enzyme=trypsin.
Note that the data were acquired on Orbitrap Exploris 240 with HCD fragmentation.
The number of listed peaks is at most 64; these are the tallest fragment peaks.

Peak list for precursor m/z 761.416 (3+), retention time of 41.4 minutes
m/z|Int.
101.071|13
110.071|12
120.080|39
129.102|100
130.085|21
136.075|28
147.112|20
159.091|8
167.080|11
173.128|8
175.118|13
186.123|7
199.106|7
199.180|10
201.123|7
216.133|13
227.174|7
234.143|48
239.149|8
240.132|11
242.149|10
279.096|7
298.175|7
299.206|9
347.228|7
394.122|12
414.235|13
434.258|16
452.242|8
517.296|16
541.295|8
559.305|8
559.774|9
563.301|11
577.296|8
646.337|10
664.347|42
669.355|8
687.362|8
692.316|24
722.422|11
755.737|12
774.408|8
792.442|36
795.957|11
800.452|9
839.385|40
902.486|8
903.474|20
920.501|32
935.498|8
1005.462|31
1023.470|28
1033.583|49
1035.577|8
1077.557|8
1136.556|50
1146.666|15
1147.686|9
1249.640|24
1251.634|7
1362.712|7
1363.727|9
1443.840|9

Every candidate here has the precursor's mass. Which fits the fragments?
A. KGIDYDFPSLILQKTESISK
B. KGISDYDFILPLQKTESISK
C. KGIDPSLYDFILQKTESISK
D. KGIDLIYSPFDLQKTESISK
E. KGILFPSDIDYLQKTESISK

A - KGIDYDFPSLILQKTESISK. b and y ion matches: 25 for A, 15 for B, 18 for C, 16 for D and 15 for E.

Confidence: 99%
Explained peaks: 101.071 Imm-Q | 120.080 Imm-F | 129.102 y1-H2O | 130.085 y1-NH3 | 136.075 Imm-Y | 147.112 y1 | 173.128 internal SL-CO | 186.123 b2 | 199.106 b4-NH3 2+ | 199.180 internal LI-CO | 201.123 internal SL | 216.133 y2-H2O | 227.174 internal LI | 234.143 y2 | 242.149 internal LQ | 279.096 internal DY | 298.175 internal PSL | 299.206 b3 | 347.228 y3 | 394.122 internal DYD | 414.235 b4 | 434.258 y4 | 452.242 y8-NH3 2+ | 517.296 y9 2+ | 559.774 b10-H2O 2+ | 563.301 y5 | 577.296 b5 | 646.337 y6-H2O | 664.347 y6 | 692.316 b6 | 722.422 y13 2+ | 755.737 p-NH3 3+ | 792.442 y7 | 795.957 y14 2+ | 839.385 b7 | 902.486 y8-H2O | 903.474 y8-NH3 | 920.501 y8 | 1005.462 b9-H2O | 1023.470 b9 | 1033.583 y9 | 1077.557 y19 2+ | 1136.556 b10 | 1146.666 y10 | 1249.640 b11 | 1362.712 b12 | 1363.727 b12 isotope | 1443.840 y13